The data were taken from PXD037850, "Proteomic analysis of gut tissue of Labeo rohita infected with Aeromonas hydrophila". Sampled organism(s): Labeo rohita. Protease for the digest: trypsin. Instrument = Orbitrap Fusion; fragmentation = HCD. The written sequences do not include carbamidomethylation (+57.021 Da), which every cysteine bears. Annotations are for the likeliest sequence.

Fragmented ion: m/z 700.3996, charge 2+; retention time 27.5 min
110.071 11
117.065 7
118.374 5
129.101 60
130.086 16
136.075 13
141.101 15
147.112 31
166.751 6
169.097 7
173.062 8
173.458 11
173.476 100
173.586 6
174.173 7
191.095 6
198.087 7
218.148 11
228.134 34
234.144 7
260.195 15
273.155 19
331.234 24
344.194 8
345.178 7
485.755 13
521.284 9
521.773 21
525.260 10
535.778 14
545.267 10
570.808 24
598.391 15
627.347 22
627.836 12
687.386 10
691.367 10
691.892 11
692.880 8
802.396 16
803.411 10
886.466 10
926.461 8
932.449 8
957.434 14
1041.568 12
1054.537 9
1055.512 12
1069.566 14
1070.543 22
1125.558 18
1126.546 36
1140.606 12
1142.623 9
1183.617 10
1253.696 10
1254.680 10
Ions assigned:
| m/z | ion |
|---|---|
| 147.11 | y1 +K |
| 260.20 | y2 +L |
| 331.23 | y3 +A |
| 598.39 | y6 +PAV |
| 545.27 | b5 |
| 802.40 | b7 +KE |
| 485.76 | b9++ +PA |
| 1069.57 | b10 +V |
| 1140.61 | b11 +A |
| 570.81 | b11++ |
| 1253.70 | b12 +L |
| 627.35 | b12++ |
| 129.10 | y1-H2O |
| 130.09 | y1-NH3 |
| 1041.57 | a10 |
| 691.89 | p-NH3++ |
Matches:
1) SRDSVKEPAVALK	99%
Modified residues: none | Elemental formula: C60H106N18O20 | Monoisotopic mass: 1398.7831 Da | Error: +1.1 ppm | Intensity explained: 35% | Cleavages seen: 6 of 12 | Precursor neutral mass: 1398.785 Da | Residues the ladder does not order: S1-V5, K6-E7, P8-A9